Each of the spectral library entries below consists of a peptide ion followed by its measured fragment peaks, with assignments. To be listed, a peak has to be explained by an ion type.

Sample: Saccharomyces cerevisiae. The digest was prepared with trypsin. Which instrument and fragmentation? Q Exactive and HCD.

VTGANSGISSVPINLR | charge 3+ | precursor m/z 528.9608
[173.128, 7] a2 / [175.119, 16] y1 / [201.123, 19] b2 / [306.694, 22] y5++ / [325.185, 7] internal PIN
[402.245, 10] y3 / [515.329, 12] y4 / [569.270, 5] b7-H2O / [570.255, 8] b7-NH3 / [587.275, 11] b7
[612.381, 100] y5 / [798.487, 5] y7 / [885.512, 10] y8
Conf.: high

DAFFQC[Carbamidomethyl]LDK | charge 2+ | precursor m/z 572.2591
[84.045, 2] immonium Q-NH3 / [84.081, 7] immonium K-NH3 / [86.097, 26] immonium L/I / [88.039, 3] a1 / [101.071, 3] immonium Q
[120.081, 100] immonium F / [129.102, 8] y1-H2O / [130.086, 5] y1-NH3 / [133.042, 1] immonium C(cam) / [147.112, 10] y1
[159.076, 27] a2 / [187.071, 15] b2 / [246.127, 2] internal C[Carbamidomethyl]L-CO / [262.139, 8] y2 / [267.148, 11] internal FF-CO
[274.123, 1] internal C[Carbamidomethyl]L / [276.132, 5] internal FQ / [295.144, 2] internal FF / [334.139, 5] b3 / [375.222, 5] y3
[389.146, 4] internal C[Carbamidomethyl]LD / [436.161, 4] internal FQC[Carbamidomethyl] / [535.252, 11] y4 / [645.296, 3] y5-H2O / [646.285, 10] y5-NH3
[663.312, 9] y5 / [810.380, 21] y6 / [957.445, 6] y7
Conf.: high

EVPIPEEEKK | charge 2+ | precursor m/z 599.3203
[84.045, 4] immonium E-H2O / [84.081, 19] immonium K-NH3 / [86.097, 11] immonium L/I / [102.055, 6] a1 / [129.102, 24] y1-H2O
[130.086, 9] y1-NH3 / [147.112, 15] y1 / [183.149, 84] internal PI-CO / [199.106, 2] internal PE-CO / [201.123, 55] a2
[211.108, 5] b2-H2O / [211.144, 33] internal PI / [227.102, 5] internal PE / [229.117, 11] b2 / [275.208, 6] y2
[308.160, 7] b3-H2O / [356.145, 9] internal PEE / [380.196, 19] y6++ / [404.248, 3] y3 / [485.186, 12] internal PEEE
[485.263, 8] y8++ / [533.290, 5] y4 / [613.281, 15] internal PEEEK / [741.371, 5] y6-H2O / [759.386, 100] y6
[872.467, 3] y7 / [969.522, 22] y8
Conf.: high

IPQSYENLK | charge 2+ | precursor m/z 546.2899
[84.045, 8] immonium E-H2O / [84.081, 29] immonium K-NH3 / [86.097, 100] immonium L/I / [101.071, 11] immonium Q / [129.102, 37] y1-H2O
[130.086, 17] y1-NH3 / [136.075, 16] immonium Y / [147.112, 35] y1 / [183.149, 13] a2 / [211.143, 6] b2
[260.197, 12] y2 / [374.237, 7] y3 / [432.214, 6] y7-H2O++ / [481.235, 21] y8-NH3++ / [489.747, 65] y8++
[666.344, 6] y5 / [753.377, 33] y6 / [864.410, 10] y7-NH3 / [881.436, 16] y7 / [978.493, 10] y8
Conf.: high